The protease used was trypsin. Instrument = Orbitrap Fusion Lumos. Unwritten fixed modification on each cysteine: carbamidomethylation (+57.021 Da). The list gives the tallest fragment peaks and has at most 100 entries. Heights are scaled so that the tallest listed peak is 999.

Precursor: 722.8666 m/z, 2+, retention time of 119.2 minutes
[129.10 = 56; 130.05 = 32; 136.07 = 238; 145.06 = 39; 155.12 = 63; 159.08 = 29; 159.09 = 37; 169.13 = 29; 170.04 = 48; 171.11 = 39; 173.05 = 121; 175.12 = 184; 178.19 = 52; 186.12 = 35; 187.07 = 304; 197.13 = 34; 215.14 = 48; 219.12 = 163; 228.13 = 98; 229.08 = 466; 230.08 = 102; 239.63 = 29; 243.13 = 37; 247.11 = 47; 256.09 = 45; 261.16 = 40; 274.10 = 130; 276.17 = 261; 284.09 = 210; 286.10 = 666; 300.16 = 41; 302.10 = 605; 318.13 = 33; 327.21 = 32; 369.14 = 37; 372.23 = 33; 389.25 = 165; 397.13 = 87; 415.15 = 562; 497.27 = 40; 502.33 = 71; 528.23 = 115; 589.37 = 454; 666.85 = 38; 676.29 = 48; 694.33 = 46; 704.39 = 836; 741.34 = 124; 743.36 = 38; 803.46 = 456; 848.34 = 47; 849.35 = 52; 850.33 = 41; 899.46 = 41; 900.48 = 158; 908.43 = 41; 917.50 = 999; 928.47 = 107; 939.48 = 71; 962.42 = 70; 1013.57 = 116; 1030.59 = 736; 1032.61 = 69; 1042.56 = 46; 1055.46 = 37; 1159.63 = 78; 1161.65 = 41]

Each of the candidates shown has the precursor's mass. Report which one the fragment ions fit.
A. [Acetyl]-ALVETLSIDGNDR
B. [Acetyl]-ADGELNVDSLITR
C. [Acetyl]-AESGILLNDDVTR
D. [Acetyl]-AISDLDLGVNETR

B, [Acetyl]-ADGELNVDSLITR.

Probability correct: 0.99
Ion assignments:
175.12,y1
276.17,y2
389.25,y3
502.33,y4
589.37,y5
704.39,y6
803.46,y7
917.50,y8
1030.59,y9
1159.63,y10
229.08,b2
286.10,b3
415.15,b4
528.23,b5
741.34,b7
900.48,y8-NH3
1013.57,y9-NH3
397.13,b4-H2O
145.06,internal DG-CO
159.08,internal GE-CO
173.05,internal DG
187.07,internal GE
197.13,internal IT-H2O
215.14,internal IT
228.13,internal LN
243.13,internal EL
284.09,internal DGE-H2O
300.16,internal GEL
302.10,internal DGE